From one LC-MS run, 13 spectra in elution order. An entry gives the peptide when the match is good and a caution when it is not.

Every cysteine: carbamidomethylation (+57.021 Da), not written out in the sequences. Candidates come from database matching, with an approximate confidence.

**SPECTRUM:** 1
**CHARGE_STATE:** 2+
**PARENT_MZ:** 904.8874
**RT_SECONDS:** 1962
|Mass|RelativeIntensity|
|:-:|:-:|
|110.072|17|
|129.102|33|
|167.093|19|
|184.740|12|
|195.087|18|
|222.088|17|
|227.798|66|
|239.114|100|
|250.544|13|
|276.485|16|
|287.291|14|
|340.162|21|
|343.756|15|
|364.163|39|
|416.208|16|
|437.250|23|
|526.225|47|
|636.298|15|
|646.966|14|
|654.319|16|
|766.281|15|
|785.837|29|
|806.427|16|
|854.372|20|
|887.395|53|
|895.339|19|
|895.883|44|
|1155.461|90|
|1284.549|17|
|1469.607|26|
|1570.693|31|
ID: THTGEKPYECNQCGK - medium, 70% or THTGEKPYNCQECGK - very low, 15%
Fragment ions for the leading candidate: 110.072: Imm-H; 129.102: y(1)-18; 239.114: b(2); 340.162: b(3); 364.163: y(3); 526.225: b(5); 654.319: b(6); 785.837: y(13)^2; 854.372: y(14)^2; 895.339: y(7); 895.883: p-18^2; 1155.461: y(9); 1469.607: y(12)

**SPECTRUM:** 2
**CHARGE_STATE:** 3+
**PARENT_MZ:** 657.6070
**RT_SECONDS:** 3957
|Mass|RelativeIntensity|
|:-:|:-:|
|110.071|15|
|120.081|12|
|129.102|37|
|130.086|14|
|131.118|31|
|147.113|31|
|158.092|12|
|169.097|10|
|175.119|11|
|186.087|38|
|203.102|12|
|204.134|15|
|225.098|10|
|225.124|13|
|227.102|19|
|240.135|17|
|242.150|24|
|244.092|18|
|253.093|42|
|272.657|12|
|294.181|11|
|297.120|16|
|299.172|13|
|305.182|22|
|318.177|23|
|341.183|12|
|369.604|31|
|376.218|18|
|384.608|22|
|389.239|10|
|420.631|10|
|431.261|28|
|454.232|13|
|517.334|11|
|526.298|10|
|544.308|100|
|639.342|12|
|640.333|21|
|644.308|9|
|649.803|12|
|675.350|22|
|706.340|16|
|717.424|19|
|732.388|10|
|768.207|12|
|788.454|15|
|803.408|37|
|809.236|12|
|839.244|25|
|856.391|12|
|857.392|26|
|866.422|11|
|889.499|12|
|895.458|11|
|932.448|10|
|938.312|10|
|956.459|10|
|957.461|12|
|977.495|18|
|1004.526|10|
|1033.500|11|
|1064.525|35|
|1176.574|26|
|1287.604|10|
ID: NAASQQDAVTEGAMPAATGK and an iron(III) ion in place of three protons (+52.911 Da), position not fixed by the fragments - fairly high, 90%
Fragment ions: 129.102: y(1)-18; 130.086: y(1)-17; 147.113: y(1); 158.092: a(2); 186.087: b(2); 204.134: y(2); 240.135: int PAA; 272.657: y(6)^2; 305.182: y(3); 341.183: int PAAT; 376.218: y(4); 526.298: y(6)-18; 544.308: y(6); 675.350: y(7); 768.207: b(7); 803.408: y(9); 839.244: b(8); 932.448: y(10); 938.312: b(9); 1033.500: y(11)

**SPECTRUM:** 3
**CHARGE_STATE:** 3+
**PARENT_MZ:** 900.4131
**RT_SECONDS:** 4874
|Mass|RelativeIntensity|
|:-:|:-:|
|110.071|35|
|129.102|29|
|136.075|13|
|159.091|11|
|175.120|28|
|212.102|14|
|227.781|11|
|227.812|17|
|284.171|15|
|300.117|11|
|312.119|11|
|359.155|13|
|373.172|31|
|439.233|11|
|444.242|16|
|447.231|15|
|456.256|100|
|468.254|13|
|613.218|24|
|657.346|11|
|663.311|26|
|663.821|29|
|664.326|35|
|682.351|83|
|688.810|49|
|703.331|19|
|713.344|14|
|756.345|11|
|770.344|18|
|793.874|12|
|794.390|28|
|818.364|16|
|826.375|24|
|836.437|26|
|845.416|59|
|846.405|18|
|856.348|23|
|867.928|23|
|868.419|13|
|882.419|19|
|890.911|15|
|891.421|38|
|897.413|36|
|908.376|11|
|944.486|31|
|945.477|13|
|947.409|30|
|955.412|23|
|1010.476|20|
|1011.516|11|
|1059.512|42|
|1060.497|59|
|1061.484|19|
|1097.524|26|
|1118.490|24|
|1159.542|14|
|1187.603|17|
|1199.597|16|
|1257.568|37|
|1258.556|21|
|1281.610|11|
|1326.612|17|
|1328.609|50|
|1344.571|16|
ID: TVQHQDHSALSGDYVIEDVQGEDR picked at isotope +1 - fairly high, 90%
Fragment ions: 110.071: Imm-H; 136.075: Imm-Y; 175.120: y(1); 688.810: b(13)^2; 703.331: y(6); 770.344: b(14)^2; 818.364: y(7); 947.409: y(8); 1060.497: y(9); 1159.542: y(10)

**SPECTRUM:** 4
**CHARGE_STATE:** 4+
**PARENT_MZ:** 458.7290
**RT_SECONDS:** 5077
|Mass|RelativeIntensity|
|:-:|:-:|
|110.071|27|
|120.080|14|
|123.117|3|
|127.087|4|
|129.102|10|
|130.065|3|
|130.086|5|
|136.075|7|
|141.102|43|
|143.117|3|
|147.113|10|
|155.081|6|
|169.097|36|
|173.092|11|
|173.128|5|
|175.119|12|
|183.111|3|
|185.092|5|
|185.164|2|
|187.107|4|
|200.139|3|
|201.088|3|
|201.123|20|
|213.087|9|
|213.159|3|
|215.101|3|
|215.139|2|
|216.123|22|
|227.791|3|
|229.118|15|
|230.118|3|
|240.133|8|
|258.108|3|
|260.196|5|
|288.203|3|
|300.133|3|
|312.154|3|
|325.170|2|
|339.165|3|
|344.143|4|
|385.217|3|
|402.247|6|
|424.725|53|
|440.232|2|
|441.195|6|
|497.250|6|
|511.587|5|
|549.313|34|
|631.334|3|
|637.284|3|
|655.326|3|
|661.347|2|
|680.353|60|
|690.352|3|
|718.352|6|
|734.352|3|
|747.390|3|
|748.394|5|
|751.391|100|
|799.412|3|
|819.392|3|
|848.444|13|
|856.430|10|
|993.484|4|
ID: VEAPDVEVHGPDW[Trp->Kynurenin]HLK - medium, 70%
Fragment ions: 110.071: Imm-H; 129.102: y(1)-18; 130.086: y(1)-17; 147.113: y(1); 201.123: a(2); 229.118: b(2); 230.118: b(2) iso1; 260.196: y(2); 497.250: y(8)^2; 511.587: y(13)^3; 718.352: y(12)^2; 799.412: y(6); 856.430: y(7); 993.484: y(8)

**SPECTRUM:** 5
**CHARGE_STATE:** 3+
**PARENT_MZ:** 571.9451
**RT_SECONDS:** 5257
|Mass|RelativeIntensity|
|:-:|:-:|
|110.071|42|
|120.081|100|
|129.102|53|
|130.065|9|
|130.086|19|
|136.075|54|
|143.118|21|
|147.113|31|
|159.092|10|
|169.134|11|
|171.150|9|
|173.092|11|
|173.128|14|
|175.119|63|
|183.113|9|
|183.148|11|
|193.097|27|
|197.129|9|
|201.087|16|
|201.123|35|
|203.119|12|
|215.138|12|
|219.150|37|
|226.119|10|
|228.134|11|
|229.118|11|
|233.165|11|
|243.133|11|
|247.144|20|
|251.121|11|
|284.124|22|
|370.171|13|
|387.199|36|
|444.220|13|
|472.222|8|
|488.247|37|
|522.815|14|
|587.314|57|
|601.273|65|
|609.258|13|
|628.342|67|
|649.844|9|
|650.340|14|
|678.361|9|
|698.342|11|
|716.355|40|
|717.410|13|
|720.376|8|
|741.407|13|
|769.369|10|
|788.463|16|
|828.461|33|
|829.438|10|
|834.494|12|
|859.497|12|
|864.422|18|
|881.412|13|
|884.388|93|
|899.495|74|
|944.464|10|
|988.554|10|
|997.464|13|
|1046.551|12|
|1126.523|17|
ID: REWEPADLEVTPDR picked at isotope +1 - high, 99%
Fragment ions: 159.092: Imm-W; 175.119: y(1); 284.124: int PAD; 370.171: y(3)-17; 387.199: y(3); 472.222: b(3); 488.247: y(4); 587.314: y(5); 601.273: b(4); 698.342: y(6)-18; 716.355: y(6); 769.369: b(6); 829.438: y(7); 884.388: b(7); 944.464: y(8); 997.464: b(8); 1126.523: b(9)

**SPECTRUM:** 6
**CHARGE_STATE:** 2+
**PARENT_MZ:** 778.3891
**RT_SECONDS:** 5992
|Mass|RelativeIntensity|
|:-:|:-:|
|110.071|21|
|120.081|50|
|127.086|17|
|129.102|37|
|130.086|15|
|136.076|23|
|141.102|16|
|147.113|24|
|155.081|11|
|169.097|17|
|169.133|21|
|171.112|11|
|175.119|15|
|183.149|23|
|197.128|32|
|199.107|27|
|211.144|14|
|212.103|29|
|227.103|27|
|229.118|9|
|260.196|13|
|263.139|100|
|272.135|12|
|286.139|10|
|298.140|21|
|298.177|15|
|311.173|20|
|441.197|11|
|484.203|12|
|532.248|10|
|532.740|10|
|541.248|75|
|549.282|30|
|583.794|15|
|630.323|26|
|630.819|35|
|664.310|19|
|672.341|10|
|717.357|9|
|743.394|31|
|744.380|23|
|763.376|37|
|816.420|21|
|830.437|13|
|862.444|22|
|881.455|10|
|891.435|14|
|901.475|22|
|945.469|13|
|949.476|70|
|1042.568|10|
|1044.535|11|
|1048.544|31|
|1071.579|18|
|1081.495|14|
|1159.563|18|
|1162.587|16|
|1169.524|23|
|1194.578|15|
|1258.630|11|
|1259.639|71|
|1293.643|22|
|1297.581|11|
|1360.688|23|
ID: APEVDVQ[Deamidated]GPEWSLK - fairly high, 90%
Fragment ions: 129.102: y(1)-18; 130.086: y(1)-17; 141.102: a(2); 147.113: y(1); 169.097: b(2); 260.196: y(2); 298.140: b(3); 816.420: y(7); 945.469: y(8); 1044.535: y(9); 1159.563: y(10); 1258.630: y(11)

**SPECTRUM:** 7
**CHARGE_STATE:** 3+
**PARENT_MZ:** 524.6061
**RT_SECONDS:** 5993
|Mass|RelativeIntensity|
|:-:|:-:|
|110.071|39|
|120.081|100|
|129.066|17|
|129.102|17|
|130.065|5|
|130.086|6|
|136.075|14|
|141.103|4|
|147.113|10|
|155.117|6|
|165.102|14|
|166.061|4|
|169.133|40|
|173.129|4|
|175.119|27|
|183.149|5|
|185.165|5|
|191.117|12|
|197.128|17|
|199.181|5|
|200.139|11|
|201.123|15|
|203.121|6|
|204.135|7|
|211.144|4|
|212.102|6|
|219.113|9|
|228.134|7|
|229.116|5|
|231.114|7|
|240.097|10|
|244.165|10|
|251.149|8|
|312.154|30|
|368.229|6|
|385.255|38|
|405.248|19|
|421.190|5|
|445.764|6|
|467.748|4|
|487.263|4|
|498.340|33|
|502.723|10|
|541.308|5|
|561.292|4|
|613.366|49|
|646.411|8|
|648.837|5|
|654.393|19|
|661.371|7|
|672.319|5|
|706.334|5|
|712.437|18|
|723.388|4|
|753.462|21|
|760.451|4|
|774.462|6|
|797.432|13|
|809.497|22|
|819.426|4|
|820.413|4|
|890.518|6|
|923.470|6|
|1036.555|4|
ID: FQSGDFHVIN[Ammonia-loss]GVLR - very low, 35%
Fragment ions: 110.071: Imm-H; 120.081: Imm-F; 175.119: y(1); 445.764: y(8)^2; 541.308: y(5); 648.837: y(12)^2; 654.393: y(6); 753.462: y(7); 890.518: y(8)

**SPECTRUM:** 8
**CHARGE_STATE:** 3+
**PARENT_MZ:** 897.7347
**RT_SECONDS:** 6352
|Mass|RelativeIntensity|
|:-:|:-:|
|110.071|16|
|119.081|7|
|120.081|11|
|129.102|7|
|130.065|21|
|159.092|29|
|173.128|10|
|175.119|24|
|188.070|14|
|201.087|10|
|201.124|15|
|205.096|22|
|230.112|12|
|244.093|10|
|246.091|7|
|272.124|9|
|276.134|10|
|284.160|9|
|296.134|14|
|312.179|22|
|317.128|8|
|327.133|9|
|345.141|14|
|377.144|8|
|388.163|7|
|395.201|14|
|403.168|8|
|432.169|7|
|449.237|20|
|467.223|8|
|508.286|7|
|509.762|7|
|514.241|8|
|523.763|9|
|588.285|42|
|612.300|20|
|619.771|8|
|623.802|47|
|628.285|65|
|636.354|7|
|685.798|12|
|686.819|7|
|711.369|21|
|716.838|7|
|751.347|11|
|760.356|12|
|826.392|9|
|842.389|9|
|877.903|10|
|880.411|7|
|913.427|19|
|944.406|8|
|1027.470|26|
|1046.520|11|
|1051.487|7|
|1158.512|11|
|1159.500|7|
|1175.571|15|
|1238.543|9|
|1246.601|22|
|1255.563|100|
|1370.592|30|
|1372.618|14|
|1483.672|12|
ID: LSTQDFNMAAEIDPMNSDVYHHR - high, 99%
Fragment ions: 110.071: Imm-H; 120.081: Imm-F; 173.128: a(2); 175.119: y(1); 201.087: int AE; 201.124: b(2); 230.112: int TQ; 244.093: int QD; 246.091: int NM; 272.124: int AAE; 284.160: b(3)-18; 312.179: y(2); 317.128: int NMA; 327.133: int TQD-18; 345.141: int TQD; 377.144: int DFN; 388.163: int NMAA; 403.168: int MAAE; 432.169: int STQD; 449.237: y(3); 514.241: y(8)^2; 612.300: y(4); 619.771: y(10)-17^2; 628.285: y(10)^2; 685.798: y(11)^2; 711.369: y(5); 826.392: y(6); 842.389: y(14)^2; 877.903: y(15)^2; 913.427: y(7); 1027.470: y(8); 1158.512: y(9); 1238.543: y(10)-17; 1255.563: y(10); 1370.592: y(11); 1483.672: y(12)

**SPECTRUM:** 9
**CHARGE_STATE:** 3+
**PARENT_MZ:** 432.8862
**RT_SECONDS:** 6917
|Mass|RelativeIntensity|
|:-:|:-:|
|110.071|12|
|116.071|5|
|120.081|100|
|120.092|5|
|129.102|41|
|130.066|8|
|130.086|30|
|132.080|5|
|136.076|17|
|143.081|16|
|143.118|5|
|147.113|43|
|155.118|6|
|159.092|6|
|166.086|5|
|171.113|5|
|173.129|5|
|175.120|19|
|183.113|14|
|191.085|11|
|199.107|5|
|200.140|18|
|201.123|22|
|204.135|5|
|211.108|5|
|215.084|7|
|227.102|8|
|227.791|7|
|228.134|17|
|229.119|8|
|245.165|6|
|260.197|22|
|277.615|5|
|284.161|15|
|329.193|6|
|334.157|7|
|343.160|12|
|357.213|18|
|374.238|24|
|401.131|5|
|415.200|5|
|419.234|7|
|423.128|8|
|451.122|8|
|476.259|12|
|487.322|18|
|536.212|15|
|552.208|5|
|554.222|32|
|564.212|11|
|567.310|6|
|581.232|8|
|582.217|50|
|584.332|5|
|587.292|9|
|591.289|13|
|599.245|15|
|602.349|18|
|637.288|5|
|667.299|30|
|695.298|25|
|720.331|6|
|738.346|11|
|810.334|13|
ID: ISMPEIDLNLK with an aluminium ion in place of three protons (+23.958 Da) (unlocalised) - fairly high, 90%
Fragment ions: 129.102: y(1)-18; 130.086: y(1)-17; 147.113: y(1); 173.129: a(2); 183.113: b(2)-18; 201.123: b(2); 260.197: y(2); 343.160: int DLN; 357.213: y(3)-17; 374.238: y(3); 487.322: y(4); 554.222: a(5); 564.212: b(5)-18; 582.217: b(5); 584.332: y(5)-18; 602.349: y(5); 695.298: b(6); 810.334: b(7)

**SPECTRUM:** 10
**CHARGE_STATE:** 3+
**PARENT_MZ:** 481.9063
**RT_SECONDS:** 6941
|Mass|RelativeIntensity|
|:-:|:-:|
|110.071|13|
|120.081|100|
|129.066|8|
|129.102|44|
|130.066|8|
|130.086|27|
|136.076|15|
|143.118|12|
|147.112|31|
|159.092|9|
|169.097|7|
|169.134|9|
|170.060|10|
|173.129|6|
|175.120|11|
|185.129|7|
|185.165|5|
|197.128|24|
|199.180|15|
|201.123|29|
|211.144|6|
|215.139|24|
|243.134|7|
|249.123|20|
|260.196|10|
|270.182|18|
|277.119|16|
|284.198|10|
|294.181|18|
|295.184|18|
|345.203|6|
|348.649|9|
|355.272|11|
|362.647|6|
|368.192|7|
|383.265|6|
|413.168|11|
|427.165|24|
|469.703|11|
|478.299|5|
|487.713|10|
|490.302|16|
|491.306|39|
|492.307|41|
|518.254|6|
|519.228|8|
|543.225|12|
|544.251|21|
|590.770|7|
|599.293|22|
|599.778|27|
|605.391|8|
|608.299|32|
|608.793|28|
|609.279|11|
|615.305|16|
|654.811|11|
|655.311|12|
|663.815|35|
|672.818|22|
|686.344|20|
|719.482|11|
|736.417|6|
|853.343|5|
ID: VESLQEEIAFLK with a calcium ion in place of two protons (+37.947 Da) (unlocalised) - fairly high, 90%
Fragment ions: 120.081: Imm-F; 129.102: y(1)-18; 130.086: y(1)-17; 147.112: y(1); 201.123: a(2); 260.196: y(2); 478.299: y(4); 599.293: y(10)-18^2; 599.778: y(10)-17^2; 608.299: y(10)^2; 663.815: y(11)-18^2; 672.818: y(11)^2

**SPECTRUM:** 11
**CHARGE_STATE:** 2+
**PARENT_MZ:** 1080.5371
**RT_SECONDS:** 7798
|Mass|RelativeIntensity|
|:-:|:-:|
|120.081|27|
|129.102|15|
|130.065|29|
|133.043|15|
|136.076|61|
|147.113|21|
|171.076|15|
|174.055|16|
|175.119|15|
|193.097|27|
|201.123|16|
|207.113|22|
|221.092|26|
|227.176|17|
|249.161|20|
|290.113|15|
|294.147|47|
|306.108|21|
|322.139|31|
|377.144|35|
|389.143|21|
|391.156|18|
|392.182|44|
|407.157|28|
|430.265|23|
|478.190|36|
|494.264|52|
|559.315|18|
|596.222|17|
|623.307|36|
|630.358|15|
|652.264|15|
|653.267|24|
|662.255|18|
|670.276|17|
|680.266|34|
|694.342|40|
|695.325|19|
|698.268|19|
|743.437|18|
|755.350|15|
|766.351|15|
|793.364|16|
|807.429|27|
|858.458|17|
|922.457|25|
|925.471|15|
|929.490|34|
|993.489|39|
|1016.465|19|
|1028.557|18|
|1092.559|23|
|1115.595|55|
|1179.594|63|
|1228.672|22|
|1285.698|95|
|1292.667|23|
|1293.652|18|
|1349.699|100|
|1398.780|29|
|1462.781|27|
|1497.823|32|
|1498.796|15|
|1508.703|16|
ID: GYTSW[Dioxidation]AIGLSVADLAESIM[Oxidation]K - fairly high, 90%
Fragment ions: 129.102: y(1)-18; 136.076: Imm-Y; 147.113: y(1); 193.097: a(2); 201.123: int LS; 221.092: b(2); 290.113: int W[Dioxidation]A; 294.147: y(2); 306.108: int SW[Dioxidation]; 322.139: b(3); 377.144: int SW[Dioxidation]A; 389.143: int TSW[Dioxidation]-18; 391.156: b(4)-18; 407.157: int TSW[Dioxidation]; 430.265: y(4)-64; 478.190: int TSW[Dioxidation]A; 494.264: y(4); 623.307: y(5); 680.266: b(6)-18; 694.342: y(6); 807.429: y(7); 858.458: y(8)-64; 922.457: y(8); 929.490: y(9)-64; 993.489: y(9); 1028.557: y(10)-64; 1092.559: y(10); 1115.595: y(11)-64; 1179.594: y(11); 1228.672: y(12)-64; 1285.698: y(13)-64; 1292.667: y(12); 1349.699: y(13); 1398.780: y(14)-64; 1462.781: y(14)

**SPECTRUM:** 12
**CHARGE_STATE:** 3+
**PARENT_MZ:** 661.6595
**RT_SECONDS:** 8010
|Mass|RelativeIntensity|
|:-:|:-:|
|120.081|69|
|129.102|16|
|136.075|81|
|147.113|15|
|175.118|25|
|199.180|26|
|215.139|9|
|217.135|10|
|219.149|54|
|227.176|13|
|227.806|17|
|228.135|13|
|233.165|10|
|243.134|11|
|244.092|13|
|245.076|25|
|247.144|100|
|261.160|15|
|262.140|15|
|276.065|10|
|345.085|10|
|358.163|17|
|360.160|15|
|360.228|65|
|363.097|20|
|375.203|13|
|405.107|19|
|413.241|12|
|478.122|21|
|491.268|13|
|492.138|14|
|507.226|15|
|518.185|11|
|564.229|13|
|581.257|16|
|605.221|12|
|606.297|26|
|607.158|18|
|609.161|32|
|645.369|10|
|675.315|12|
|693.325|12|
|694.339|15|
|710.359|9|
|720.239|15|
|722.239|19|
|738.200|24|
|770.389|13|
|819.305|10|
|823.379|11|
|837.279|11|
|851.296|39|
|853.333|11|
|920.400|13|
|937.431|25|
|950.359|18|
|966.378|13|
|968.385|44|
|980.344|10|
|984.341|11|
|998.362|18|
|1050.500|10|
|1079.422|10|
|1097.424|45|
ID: ILADLEDYLNELW[Trp->Kynurenin]EDK - fairly high, 90%
Fragment ions: 129.102: y(1)-18; 136.075: Imm-Y; 147.113: y(1); 199.180: a(2); 227.176: b(2); 262.140: y(2); 358.163: int DLE; 413.241: b(4); 564.229: y(4)-17; 581.257: y(4); 694.339: y(5); 770.389: b(7); 823.379: y(6); 920.400: y(7)-17; 937.431: y(7); 1050.500: y(8)

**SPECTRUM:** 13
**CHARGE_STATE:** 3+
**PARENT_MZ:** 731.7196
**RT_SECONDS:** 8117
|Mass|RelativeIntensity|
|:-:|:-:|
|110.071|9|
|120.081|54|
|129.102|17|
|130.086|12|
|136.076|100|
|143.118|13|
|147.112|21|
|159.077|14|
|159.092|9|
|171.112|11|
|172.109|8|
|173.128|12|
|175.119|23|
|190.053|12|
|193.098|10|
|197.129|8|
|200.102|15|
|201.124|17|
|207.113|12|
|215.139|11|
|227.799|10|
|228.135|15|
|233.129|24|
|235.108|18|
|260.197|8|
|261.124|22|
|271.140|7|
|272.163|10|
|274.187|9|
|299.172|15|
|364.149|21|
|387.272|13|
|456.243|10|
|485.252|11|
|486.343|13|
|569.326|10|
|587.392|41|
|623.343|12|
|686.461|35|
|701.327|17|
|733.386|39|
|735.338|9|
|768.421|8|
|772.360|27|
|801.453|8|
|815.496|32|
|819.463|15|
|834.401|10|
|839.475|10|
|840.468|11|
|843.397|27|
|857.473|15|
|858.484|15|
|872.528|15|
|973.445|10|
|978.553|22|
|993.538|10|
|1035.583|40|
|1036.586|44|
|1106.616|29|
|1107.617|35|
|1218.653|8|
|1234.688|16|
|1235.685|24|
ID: EEALSTGGLDLIFLPGLGFDK picked at isotope +1 - medium, 75%
Fragment ions: 120.081: Imm-F; 129.102: y(1)-18; 130.086: y(1)-17; 147.112: y(1); 733.386: y(7); 973.445: b(10); 993.538: y(9); 1106.616: y(10); 1107.617: y(10) iso1

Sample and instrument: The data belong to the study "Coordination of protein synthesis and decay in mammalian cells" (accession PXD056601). The sample is from Mus musculus. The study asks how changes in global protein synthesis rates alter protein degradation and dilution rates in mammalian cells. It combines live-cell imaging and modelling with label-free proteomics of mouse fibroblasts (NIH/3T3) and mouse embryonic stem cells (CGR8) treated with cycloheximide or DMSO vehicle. Digestion enzyme: trypsin. Note that the data were acquired on Orbitrap Exploris 480 with HCD fragmentation.